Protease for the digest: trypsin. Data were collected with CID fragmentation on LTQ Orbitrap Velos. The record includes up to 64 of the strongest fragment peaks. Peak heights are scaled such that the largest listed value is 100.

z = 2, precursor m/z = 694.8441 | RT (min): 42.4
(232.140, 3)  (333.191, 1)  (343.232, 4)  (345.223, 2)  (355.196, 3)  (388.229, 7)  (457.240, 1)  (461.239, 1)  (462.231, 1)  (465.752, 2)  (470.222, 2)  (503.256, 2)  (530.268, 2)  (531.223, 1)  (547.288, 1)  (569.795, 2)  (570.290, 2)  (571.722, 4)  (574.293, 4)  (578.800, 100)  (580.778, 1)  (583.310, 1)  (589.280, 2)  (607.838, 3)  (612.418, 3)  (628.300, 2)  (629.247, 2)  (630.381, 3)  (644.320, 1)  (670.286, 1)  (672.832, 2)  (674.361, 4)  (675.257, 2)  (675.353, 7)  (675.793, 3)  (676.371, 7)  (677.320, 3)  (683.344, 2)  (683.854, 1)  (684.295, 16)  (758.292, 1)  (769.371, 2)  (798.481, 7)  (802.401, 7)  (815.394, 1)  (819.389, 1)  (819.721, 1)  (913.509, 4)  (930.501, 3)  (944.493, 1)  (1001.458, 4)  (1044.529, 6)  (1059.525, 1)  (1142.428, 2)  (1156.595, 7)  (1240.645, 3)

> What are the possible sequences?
{"TMPEKDIADNVR": 0.99}

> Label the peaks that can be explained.
388.229 y3
503.256 y4
574.293 y5
802.401 y7
930.501 y8
465.752 y8 2+
530.268 y9 2+
1156.595 y10
578.800 y10 2+
644.320 y11 2+
815.394 b7
1001.458 b9
457.240 y8-NH3 2+
569.795 y10-H2O 2+
570.290 y10-NH3 2+
684.295 b6-H2O
355.196 internal PEK
470.222 internal PEKD
583.310 internal PEKDI

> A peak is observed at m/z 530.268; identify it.
m/z: 530.268 | Ion: y9 2+ | Description: the last 9 residues (EKDIADNVR), charge 2+

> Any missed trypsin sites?
Count: 1. Location: after K5.

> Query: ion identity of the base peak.
The m/z 578.800 peak is y10 2+, meaning the last 10 residues (PEKDIADNVR), charge 2+.